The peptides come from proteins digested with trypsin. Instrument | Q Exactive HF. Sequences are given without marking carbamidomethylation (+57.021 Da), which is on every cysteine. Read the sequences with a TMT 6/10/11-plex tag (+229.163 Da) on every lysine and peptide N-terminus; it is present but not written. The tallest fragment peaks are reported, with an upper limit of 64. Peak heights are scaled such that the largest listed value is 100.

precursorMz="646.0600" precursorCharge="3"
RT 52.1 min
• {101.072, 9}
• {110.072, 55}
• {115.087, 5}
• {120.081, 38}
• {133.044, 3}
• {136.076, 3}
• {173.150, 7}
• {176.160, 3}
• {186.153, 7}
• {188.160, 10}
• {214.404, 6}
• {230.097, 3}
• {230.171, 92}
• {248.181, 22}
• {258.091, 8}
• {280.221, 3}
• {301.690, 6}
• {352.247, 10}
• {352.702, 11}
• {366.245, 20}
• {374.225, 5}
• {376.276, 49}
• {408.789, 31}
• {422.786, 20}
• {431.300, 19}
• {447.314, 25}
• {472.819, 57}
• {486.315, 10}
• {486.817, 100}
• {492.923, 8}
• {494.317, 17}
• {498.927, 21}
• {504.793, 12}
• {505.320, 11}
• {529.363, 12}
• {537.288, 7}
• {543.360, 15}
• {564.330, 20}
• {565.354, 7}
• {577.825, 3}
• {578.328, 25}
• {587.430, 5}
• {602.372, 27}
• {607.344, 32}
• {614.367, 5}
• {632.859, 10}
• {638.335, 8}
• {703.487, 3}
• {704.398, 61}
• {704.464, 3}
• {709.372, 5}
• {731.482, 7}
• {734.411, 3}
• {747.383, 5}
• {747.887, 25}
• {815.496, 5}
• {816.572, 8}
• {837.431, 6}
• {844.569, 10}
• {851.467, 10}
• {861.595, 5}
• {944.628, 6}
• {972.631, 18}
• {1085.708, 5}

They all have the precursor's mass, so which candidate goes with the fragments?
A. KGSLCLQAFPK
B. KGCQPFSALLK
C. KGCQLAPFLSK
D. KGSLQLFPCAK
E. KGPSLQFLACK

D fits best.

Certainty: secure, 99%
Peak annotations:
y_1: 376.276
y_2: 447.314
y_3: 607.344
y_4: 704.398
y_4++: 352.702
y_5: 851.467
b_1: 587.430
b_3: 731.482
b_3++: 366.245
b_4: 844.569
b_4++: 422.786
b_5: 972.631
b_5++: 486.817
b_6: 1085.708
b_6++: 543.360
a_3: 703.487
a_4: 816.572
a_5: 944.628
int PC-CO: 230.097
int PC: 258.091
immonium Q: 101.072
immonium F: 120.081
immonium C(cam): 133.044
whole tag: 230.171